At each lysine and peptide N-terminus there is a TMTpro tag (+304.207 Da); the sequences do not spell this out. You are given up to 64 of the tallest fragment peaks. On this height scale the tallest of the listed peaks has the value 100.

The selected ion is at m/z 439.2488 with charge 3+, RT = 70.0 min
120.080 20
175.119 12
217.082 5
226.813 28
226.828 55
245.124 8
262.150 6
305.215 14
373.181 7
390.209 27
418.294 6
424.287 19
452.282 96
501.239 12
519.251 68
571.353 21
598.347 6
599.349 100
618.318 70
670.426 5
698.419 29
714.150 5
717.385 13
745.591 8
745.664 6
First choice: FFVVEQSR (99%)
Chemical formula: C55[13C]7H95N13[15N]2O16
Error: -0.8 ppm
Matched intensity: 82%
Bonds covered: 7 of 7
From protein: Uncharacterized protein (Bd2212, Q6ML11)
Position in protein: 984-991
Protein's organism: Bdellovibrio bacteriovorus
Measured neutral mass: 1314.725 Da
Residues the ladder does not order: none
Fragment matches: 120.080 (imm. F), 175.119 (y1), 245.124 (y2-NH3), 262.150 (y2), 305.215 (tag ion), 373.181 (y3-NH3), 390.209 (y3), 424.287 (a1), 452.282 (b1), 501.239 (y4-H2O), 519.251 (y4), 571.353 (a2), 599.349 (b2), 618.318 (y5), 670.426 (a3), 698.419 (b3), 717.385 (y6)

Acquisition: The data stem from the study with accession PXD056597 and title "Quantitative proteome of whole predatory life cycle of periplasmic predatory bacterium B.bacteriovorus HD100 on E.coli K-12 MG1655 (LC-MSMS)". Source organism: Bdellovibrio bacteriovorus HD100. Experimental condition: strain: HD100 and K-12 MG1655; material: cell pellet; genotype: wild type; medium: Ca/HEPES buffer. Proteins were proteolysed with trypsin. Instrument = Orbitrap Fusion Lumos.